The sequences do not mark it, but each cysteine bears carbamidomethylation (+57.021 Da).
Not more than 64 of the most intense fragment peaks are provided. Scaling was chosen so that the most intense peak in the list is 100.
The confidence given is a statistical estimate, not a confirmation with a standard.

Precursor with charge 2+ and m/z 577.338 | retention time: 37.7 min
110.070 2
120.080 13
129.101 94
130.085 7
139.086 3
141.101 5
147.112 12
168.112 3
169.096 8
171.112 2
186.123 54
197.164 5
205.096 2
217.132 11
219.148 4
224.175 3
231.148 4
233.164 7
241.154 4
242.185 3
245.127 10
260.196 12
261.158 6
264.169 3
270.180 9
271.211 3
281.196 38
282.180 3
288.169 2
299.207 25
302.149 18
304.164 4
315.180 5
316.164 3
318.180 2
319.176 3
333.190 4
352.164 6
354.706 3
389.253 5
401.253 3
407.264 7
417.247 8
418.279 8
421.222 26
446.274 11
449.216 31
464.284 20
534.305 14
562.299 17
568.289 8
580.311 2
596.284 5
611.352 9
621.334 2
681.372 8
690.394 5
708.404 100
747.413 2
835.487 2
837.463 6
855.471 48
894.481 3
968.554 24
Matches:
1. GKLFPFGFLK (almost certain, 99%)
PTMs: none
Elemental formula: C60H88N12O11
Calculated mass: 1152.6696 Da
Intensity explained: 81%
Backbone bonds with an ion: 8 of 9
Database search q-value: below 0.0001
Observed mass: 1152.661 Da
Order taken from the database: G1-K2
Labelled peaks:
- 147.112: y1
- 260.196: y2
- 407.264: y3
- 464.284: y4
- 611.352: y5
- 708.404: y6
- 354.706: y6++
- 855.471: y7
- 968.554: y8
- 186.123: b2
- 299.207: b3
- 446.274: b4
- 690.394: b6
- 747.413: b7
- 894.481: b8
- 129.101: y1-H2O
- 130.085: y1-NH3
- 242.185: y2-H2O
- 389.253: y3-H2O
- 168.112: b2-H2O
- 169.096: b2-NH3
- 281.196: b3-H2O
- 282.180: b3-NH3
- 271.211: a3
- 418.279: a4
- 205.096: int FG
- 217.132: int FP-CO
- 233.164: int LF-CO
- 245.127: int FP
- 261.158: int LF
- 302.149: int PFG
- 318.180: int GFL
- 352.164: int FGF
- 449.216: int FPFG
- 562.299: int PFGFL
- 120.080: F immonium

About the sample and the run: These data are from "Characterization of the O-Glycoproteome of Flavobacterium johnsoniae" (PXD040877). The sample was obtained from Flavobacterium johnsoniae UW101. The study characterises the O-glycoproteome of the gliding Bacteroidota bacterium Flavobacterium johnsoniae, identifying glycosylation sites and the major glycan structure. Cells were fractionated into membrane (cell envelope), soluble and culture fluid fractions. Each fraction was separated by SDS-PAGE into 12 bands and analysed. Sample conditions: strain: UW101; material: soluble fraction; extract: SDS-PAGE gel bands, trypsin digest. The enzyme used for digestion was trypsin. The mass spectrometer used for acquisition was Orbitrap Fusion Lumos.